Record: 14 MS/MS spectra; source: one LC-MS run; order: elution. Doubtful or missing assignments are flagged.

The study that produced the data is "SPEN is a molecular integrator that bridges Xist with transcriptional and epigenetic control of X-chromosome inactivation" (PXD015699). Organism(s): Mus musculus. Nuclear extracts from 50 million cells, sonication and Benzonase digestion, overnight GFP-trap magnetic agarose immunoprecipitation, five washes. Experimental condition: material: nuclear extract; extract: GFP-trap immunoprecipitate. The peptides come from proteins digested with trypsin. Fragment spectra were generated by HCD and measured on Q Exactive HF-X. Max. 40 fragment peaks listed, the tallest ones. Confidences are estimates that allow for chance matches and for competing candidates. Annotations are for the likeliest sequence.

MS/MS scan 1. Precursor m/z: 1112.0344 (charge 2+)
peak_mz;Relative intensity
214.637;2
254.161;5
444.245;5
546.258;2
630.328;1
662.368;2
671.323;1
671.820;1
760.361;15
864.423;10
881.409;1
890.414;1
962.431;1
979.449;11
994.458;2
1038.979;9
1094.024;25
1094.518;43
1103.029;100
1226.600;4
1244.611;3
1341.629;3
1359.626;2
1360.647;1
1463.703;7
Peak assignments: parent-H2O^2 (1103.029); b6 (760.361); y8 (979.449); y7 (864.423); b17^2 (1038.979); y12 (1463.703); b2 (254.161); y4 (444.245); b10-H2O (1226.600); b11-H2O (1341.629); b10 (1244.611); b16-H2O^2 (994.458); b11 (1359.626); y8-NH3 (962.431); b14^2 (890.414); y5 (630.328); b14-H2O^2 (881.409); b11-H2O^2 13C (671.820); b11-H2O^2 (671.323)
Possible identities:
* RPYEVDGRRDDAYWPEAK | 90%

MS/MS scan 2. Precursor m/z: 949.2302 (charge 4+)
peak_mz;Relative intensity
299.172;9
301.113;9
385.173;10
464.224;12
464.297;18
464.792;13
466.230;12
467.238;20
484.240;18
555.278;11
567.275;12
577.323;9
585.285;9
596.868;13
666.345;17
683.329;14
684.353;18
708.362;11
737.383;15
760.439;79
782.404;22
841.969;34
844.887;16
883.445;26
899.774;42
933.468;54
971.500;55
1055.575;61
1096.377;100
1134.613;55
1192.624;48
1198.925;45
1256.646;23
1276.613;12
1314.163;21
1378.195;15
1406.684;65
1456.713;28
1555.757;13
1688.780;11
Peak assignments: y13^2 (760.439); y26^2 (1406.684); y18^2 (1055.575); y20^2 (1134.613); y14^2 (841.969); b9 (883.445); y22^2 (1256.646); y23^2 (1314.163); b7 (684.353); y8^2 (464.297); b7-H2O (666.345); y25^2 (1378.195); b8-H2O (737.383); y29^2 (1555.757); y10^2 (596.868); b6-H2O (567.275); int(GPTE) (385.173); b6 (585.285); int(VAQ) (299.172); int(GGAD) (301.113)
Possible identities:
* TVGPTEVAQVGGADEDGTGLEQYPTEHKPSVIVTRR | 90%

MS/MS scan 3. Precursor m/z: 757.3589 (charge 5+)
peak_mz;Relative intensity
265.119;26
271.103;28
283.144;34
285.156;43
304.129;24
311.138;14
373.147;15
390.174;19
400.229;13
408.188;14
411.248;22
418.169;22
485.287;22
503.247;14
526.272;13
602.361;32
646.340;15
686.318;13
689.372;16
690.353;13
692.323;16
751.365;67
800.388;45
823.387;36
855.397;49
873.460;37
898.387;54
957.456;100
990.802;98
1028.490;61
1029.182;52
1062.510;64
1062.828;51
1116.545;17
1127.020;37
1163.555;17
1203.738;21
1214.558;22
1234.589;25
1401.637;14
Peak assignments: y25^3 (990.802); y26^3 (1028.490); y14^2 (855.397); y18^2 (1127.020); y20^3 (823.387); b4-H2O (271.103); y20^2 (1234.589); y3 (411.248); b5-H2O (418.169); y9 (1163.555); y28^3 (1116.545); y10^2 (646.340); y12^3 (503.247); y4 (526.272)
Possible identities:
* GGSSFYTLTSSNISKWELDDSSEKQVHSWDVHR | 90%

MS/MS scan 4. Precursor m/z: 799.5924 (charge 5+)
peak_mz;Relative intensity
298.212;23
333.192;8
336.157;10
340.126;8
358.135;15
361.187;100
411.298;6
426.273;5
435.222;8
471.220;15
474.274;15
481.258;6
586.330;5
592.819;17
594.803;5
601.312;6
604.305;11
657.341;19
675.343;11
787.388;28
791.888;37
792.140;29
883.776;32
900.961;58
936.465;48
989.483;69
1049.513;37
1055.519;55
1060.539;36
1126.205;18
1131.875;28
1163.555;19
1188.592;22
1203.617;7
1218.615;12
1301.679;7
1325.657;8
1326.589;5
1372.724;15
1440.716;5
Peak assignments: b3 (361.187); y15^2 (900.961); y25^3 (936.465); y23^3 (883.776); y11^2 (657.341); y10^2 (592.819); int(QGGD) (358.135); b4 (474.274); y3 (333.192); y20^2 (1203.617)
Possible identities:
* NFVIQGGDPTGTGTGGESFWGKPFKDEFRPNLSHTGR | 90%

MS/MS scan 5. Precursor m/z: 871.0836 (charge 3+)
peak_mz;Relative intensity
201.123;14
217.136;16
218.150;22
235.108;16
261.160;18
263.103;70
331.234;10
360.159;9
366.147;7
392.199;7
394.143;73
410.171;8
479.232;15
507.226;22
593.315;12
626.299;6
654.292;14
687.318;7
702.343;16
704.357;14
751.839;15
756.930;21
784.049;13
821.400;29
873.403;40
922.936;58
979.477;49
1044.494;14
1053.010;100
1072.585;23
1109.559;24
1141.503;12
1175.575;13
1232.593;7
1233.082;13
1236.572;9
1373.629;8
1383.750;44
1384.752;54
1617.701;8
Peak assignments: y17^2 (1053.010); b3 (394.143); b2 (263.103); y15^2 (922.936); y16^2 (979.477); y14^2 (873.403); b9 (1109.559); b4 (507.226); y2 (218.150); int(IF) (261.160); a2 (235.108); a4 (479.232); y12^2 (751.839); y2-NH3 (201.123); b5 (654.292); y17-NH3^2 (1044.494); y5 (593.315); y3 (331.234); int(DMI) (360.159); y10 (1236.572); y13 (1617.701); y11 (1373.629); int(MIF) (392.199); y11^2 (687.318); a3 (366.147); y20^2 (1232.593); a5 (626.299)
Possible identities:
* FDMIFIVKDEHNEERDMMLAK | 99%

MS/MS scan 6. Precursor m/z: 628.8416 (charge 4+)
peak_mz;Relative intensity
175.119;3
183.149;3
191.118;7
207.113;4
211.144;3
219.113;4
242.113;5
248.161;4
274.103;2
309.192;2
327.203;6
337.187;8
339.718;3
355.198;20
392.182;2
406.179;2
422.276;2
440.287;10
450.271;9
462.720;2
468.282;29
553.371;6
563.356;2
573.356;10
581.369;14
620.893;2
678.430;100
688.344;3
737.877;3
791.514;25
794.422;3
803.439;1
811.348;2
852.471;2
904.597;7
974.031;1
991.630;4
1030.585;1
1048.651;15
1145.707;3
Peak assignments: a2 (191.118); b2 (219.113); y2 (248.161); y13-NH3^2 (794.422); y14^2 (852.471); y16^2 (974.031); y17^2 (1030.585)
Possible identities:
* FASFIDKVQFLEQQNKVLETK | 90%

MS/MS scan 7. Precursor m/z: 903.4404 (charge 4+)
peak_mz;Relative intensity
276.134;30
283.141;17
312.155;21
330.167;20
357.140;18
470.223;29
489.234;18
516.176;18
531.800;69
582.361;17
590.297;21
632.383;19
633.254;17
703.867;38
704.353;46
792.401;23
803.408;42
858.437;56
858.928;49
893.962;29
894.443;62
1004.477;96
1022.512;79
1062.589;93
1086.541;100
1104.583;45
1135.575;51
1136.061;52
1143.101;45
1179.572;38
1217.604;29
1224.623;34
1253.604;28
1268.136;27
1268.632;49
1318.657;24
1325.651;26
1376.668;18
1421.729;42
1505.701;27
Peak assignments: y18^2 (1086.541); y14^2 (858.437); y21^2 13C (1268.632); y19^2 (1143.101); y9 (1179.572); y20^2 (1224.623); b5-H2O (470.223); y26^2 (1505.701); y21^2 (1268.136); y22^2 (1325.651); y9^2 (590.297); b3-H2O (312.155); b3 (330.167)
Possible identities:
* IDTASLGDSTDSYIEVLDGSRVHPETYEWARK | 90%

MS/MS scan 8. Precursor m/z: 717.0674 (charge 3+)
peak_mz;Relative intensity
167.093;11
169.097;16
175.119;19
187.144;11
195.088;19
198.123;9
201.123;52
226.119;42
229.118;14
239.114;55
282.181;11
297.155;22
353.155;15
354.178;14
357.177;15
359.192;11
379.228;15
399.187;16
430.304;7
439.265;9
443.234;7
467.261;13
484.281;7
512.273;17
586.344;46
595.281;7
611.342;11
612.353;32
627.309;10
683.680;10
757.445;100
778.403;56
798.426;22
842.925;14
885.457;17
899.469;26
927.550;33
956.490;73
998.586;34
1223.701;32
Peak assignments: y7 (757.445); y10 (998.586); y9 (927.550); y12^2 (612.353); y12 (1223.701); int(PQA) (297.155); int(PTEAL) (512.273); int(PTEA) (399.187); y7^2 (379.228); int(PQAG) (354.178); int(PQAGI) (467.261); b4 (359.192); int(PAL) (282.181); int(PTEALV) (611.342); b7-H2O (627.309); y4 (430.304)
Possible identities:
* GSITQGTPALPQAGIPTEALVK | 90%
Likely also present: DLQYITISKEELSSGDSLSPDPWKR, 4+, precursor 716.86. Ions: y1 (175.119); b2 (229.118); b3 (357.177); y4 (586.344); y6 (798.426); y7 (885.457)

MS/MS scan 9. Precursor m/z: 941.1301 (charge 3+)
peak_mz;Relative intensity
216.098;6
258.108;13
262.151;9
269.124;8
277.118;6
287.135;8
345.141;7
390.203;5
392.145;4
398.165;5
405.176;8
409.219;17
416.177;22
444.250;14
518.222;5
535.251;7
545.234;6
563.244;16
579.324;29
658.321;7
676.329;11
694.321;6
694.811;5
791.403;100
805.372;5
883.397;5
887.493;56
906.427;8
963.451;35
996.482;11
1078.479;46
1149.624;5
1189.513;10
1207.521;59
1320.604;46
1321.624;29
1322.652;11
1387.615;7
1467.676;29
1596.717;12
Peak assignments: y8 (887.493); y8^2 (444.250); b9 (996.482); b5^2 (262.151); b12 (1387.615); b8 (883.397); y10 (1149.624)
Possible identities:
* KPPEADMNIFEDIGDYVPSTTKTPR | 90%
Likely also present: ASQEFLEDGDPDGLFSR, 2+, precursor 941.93. Ions: b3 (287.135); y3 (409.219); b4 (416.177); b5 (563.244); y5 (579.324); b6 (676.329); y7 (791.403); b7 (805.372); y8 (906.427); y9 (963.451); y10 (1078.479); y11 (1207.521); y12 (1320.604); y13 (1467.676); y14 (1596.717)

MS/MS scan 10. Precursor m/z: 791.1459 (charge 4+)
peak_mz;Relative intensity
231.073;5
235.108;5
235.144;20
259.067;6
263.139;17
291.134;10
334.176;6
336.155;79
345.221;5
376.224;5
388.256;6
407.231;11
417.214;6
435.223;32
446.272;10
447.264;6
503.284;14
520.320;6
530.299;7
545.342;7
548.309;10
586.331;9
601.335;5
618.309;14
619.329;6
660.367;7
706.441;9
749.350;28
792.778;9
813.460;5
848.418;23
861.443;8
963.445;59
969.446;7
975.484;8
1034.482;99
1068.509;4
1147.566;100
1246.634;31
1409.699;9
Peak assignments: y4 (446.272); y8 (861.443); y9 (975.484); y5 (545.342); b7 (969.446); y6 (660.367); y3 (345.221); b8 (1068.509)
Possible identities:
* WKQYEAYVQALEGKYTDLNSNDVTGLR | 90%
Likely also present: TAYVLADVMDDQLK, 2+, precursor 791.40. Ions: b3 (336.155); y3 (388.256); b4 (435.223); y4 (503.284); b5 (548.309); y5 (618.309); y6 (749.350); y7 (848.418); y8 (963.445); y9 (1034.482); y10 (1147.566); y11 (1246.634); y12 (1409.699)

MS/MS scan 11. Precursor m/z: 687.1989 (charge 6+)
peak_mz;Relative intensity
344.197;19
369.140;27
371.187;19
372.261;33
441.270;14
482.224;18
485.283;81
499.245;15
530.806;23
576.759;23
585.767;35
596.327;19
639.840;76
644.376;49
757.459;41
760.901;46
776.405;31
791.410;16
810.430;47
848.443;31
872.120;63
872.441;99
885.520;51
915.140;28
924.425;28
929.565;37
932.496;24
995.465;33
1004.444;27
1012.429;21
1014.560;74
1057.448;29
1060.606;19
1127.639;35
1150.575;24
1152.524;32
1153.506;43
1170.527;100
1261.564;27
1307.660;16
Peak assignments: y11^2 (639.840); b24^3 (872.120); b14^2 (810.430); b13^2 (760.901); y8 (929.565); y3 (372.261); y9^2 (530.806); y10^2 (596.327); y9 (1060.606); b24^2 (1307.660)
Possible identities:
* KEIIQDVTLHDLDVANARPQGGQDILSMMGQLMKPKK | 60%
* other | 40%

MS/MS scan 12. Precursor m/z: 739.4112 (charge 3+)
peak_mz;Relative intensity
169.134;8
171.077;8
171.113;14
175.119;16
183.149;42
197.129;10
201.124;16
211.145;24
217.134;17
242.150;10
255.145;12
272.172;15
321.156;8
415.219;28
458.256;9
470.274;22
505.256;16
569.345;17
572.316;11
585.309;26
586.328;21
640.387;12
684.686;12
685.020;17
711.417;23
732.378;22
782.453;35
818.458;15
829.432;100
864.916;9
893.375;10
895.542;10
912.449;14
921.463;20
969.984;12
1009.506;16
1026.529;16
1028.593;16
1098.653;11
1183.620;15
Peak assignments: y8 (782.453); y7 (711.417); y4 (470.274); y5 (569.345); b11 (1009.506); y1 (175.119); y2 (272.172); y6 (640.387); a3 (255.145); int(ALG) (242.150); y9 (895.542)
Possible identities:
* QPGSAQAQALGLAQLAAAVPTPR | 90%

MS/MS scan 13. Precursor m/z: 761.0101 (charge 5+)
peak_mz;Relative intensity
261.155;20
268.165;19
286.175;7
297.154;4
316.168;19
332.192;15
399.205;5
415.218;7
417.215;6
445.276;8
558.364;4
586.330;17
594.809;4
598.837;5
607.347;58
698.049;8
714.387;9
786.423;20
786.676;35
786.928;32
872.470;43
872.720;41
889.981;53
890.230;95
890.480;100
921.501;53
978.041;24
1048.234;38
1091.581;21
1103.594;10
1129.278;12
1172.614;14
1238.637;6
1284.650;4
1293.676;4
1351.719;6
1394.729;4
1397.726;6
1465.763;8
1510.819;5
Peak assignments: y10^2 (607.347); y16^2 (921.501); y27^3 (1048.234); y17^2 (978.041); y2 (261.155); b3 (316.168); int(LAT-H2O) (268.165); y3 (332.192); y19^2 (1103.594); y4 (445.276); y18^3 (698.049); int(ATLE) (415.218); int(LAT) (286.175); b4 (417.215); y10-NH3^2 (598.837); b4-H2O (399.205); y5 (558.364)
Possible identities:
* MLATLEPEQRAEIINHLADLLTDQREEILLANK | 90%

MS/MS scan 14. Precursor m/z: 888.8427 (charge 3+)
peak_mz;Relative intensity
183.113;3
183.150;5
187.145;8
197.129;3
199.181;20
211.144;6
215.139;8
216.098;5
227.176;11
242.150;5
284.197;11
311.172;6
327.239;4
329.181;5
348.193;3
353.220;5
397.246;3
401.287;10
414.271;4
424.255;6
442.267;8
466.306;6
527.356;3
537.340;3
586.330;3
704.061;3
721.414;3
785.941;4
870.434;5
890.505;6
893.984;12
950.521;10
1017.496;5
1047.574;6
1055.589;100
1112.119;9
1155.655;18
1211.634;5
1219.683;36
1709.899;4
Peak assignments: y18^2 (1055.589); y22^2 (1219.683); a2 (199.181); y20^2 (1155.655); y15^2 (893.984); b2 (227.176); b3 (284.197); y3 (401.287); y16^2 (950.521); y19^2 (1112.119); b5 (442.267); b5-H2O (424.255); int(LP) (211.144); int(LGAS) (329.181); int(GAS) (216.098); int(QL) (242.150); int(LP-CO) (183.150); a5 (414.271); y13^2 (785.941); b6-H2O (537.340); y12^2 (721.414)
Possible identities:
* LLGASLPLLSEEQLQLVMRGDLIR | 90%